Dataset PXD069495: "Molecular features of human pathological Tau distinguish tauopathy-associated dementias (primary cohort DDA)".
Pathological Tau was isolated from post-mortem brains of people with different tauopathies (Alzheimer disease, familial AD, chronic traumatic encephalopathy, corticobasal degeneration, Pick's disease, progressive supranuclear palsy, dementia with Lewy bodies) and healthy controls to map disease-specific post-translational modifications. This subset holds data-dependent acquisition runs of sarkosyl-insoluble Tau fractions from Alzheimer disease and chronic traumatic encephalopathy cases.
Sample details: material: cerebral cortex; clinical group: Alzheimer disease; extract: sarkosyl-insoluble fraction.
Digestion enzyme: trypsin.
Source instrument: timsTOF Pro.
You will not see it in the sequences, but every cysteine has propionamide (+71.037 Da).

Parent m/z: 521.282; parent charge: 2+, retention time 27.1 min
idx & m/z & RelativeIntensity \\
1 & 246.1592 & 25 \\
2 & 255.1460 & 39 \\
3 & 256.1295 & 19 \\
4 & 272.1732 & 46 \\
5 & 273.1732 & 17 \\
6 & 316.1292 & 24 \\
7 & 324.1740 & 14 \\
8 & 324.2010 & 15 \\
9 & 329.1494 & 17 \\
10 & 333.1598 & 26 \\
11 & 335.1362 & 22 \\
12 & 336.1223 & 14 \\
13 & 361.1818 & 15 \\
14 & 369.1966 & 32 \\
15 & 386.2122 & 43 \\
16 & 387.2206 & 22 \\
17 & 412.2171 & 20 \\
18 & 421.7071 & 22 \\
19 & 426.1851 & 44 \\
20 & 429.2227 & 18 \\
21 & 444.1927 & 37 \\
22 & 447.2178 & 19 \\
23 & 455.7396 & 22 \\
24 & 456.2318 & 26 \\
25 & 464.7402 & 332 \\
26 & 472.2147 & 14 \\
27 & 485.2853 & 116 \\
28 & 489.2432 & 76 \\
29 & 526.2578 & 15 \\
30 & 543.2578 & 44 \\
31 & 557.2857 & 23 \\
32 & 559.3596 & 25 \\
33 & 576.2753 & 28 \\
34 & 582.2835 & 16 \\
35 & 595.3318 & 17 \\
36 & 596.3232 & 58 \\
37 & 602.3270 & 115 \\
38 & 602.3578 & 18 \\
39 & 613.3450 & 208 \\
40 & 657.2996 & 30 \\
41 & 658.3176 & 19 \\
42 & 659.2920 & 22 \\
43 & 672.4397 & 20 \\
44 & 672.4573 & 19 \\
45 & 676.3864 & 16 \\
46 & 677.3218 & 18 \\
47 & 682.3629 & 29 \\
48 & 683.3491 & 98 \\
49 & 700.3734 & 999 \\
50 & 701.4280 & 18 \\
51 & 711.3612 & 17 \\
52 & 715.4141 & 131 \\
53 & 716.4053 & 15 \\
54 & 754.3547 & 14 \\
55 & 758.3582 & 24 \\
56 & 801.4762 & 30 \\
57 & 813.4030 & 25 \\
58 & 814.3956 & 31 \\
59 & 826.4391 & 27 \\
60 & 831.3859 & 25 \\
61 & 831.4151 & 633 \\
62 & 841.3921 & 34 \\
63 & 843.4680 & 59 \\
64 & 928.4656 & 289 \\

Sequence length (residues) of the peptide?
9 amino acid residues.

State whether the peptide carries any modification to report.
None.

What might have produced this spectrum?
IPMSQVNPR
Match confidence: 99%
Other contenders: none found

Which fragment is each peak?
255.15 y2-NH3, 272.17 y2, 324.17 b3-H2O, 369.20 y3-NH3, 386.21 y3, 429.22 b4, 444.19 internal PMSQ, 455.74 y8-H2O++, 456.23 y8-NH3++, 464.74 y8++, 485.29 y4, 557.29 b5, 596.32 y5-NH3, 613.35 y5, 682.36 y6-H2O, 683.35 y6-NH3, 700.37 y6, 813.40 y7-H2O, 814.40 y7-NH3, 831.42 y7, 928.47 y8

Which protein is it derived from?
Sodium/potassium-transporting ATPase subunit alpha-2 (ATP1A2, P50993), residues 647 to 655.

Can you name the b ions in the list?
b4 and b5.

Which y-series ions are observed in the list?
y2, y3, y4, y5, y6, y7 and y8.

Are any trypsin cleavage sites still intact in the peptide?
Missed sites: 0.